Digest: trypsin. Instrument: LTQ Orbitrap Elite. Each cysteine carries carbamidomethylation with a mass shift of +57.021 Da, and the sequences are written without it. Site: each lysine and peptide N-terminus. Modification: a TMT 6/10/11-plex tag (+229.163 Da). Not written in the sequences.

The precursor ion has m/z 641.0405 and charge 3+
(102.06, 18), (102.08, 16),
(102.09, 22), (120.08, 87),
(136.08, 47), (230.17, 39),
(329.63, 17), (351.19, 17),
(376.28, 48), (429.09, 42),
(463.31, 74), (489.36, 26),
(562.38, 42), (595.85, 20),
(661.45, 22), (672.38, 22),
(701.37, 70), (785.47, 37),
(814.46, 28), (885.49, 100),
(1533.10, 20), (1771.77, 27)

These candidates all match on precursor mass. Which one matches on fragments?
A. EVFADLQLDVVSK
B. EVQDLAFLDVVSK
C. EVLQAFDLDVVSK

Choice B, EVQDLAFLDVVSK. Tally of matched b and y ions: 4 for A, 7 for B and 4 for C.

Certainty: high, 99%
Marked peaks:
376.28  y1
463.31  y2
562.38  y3
661.45  y4
701.37  b4
814.46  b5
885.49  b6
120.08  imm. F
230.17  tag ion